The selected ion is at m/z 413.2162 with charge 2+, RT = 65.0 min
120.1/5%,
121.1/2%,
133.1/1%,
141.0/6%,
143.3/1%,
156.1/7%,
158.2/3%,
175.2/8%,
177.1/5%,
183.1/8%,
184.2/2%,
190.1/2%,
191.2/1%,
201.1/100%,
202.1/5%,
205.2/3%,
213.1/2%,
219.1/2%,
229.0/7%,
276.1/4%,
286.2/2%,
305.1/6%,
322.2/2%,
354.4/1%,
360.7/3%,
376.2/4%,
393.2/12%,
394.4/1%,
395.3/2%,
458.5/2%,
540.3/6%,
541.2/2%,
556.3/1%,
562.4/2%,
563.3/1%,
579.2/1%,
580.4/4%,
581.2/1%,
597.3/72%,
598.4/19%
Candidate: DIGFAFR (confidence 99%)
Elemental formula: C39H56N10O10; Theoretical neutral mass: 824.4181 Da; Protein: Cobaltochelatase subunit CobS (cobS, A0A1S1NV46); Neutral mass: 824.418 Da; Stretches of unproven order: D1-I2, A5-F6
Labelled peaks:
120.1/5% immonium F,
121.1/2% n/a,
133.1/1% n/a,
141.0/6% n/a,
143.3/1% n/a,
156.1/7% n/a,
158.2/3% y1-NH3+,
175.2/8% y1+,
177.1/5% n/a,
183.1/8% n/a,
184.2/2% n/a,
190.1/2% n/a,
191.2/1% n/a,
201.1/100% a2+,
202.1/5% n/a,
205.2/3% n/a,
213.1/2% n/a,
219.1/2% n/a,
229.0/7% b2+,
276.1/4% n/a,
286.2/2% b3+,
305.1/6% y2-NH3+,
322.2/2% n/a,
354.4/1% n/a,
360.7/3% n/a,
376.2/4% y3-NH3+,
393.2/12% y3+,
394.4/1% y3+ 13C,
395.3/2% n/a,
458.5/2% n/a,
540.3/6% y4+,
541.2/2% y4+ 13C,
556.3/1% n/a,
562.4/2% n/a,
563.3/1% n/a,
579.2/1% n/a,
580.4/4% n/a,
581.2/1% n/a,
597.3/72% y5+,
598.4/19% y5+ 13C

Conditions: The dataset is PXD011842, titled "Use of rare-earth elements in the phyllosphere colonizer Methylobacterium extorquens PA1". Material from Methylorubrum extorquens PA1 was analysed. The sample: strain: PA1; material: bacterial cells; setting: in planta (Arabidopsis thaliana phyllosphere). enzyme=trypsin. MS instrument: Orbitrap Fusion | fragmentation: HCD. Fragments were measured at unit resolution, so match them within 0.5 m/z.